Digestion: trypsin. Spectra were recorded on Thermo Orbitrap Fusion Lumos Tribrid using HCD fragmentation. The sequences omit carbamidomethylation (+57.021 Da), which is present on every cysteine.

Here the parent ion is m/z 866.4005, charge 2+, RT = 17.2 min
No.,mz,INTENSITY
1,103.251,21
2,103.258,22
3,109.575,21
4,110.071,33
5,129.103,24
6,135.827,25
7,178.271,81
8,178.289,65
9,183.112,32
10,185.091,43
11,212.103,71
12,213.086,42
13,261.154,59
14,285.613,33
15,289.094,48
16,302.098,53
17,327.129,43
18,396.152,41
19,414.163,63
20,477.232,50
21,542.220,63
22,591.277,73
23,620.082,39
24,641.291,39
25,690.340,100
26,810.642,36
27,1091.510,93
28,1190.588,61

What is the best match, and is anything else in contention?
DPNSQVGACIVNSENK [99%]

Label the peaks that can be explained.
129.10 y(1)-H2O, 185.09 a(2), 212.10 internal-PN, 213.09 b(2), 261.15 y(2), 289.09 internal-GAC, 327.13 b(3), 396.15 b(4)-H2O, 414.16 b(4), 477.23 y(4), 542.22 b(5), 591.28 y(5), 641.29 b(6), 690.34 y(6), 1091.51 y(10), 1190.59 y(11)

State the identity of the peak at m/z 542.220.
The m/z 542.220 peak is b(5), meaning the first 5 residues (DPNSQ), charge 1+.

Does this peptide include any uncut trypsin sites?
No.

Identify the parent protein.
Deoxycytidylate deaminase (DCTD, P32321), residues 32 to 47.

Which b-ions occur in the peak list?
b2, b3, b4, b5 and b6.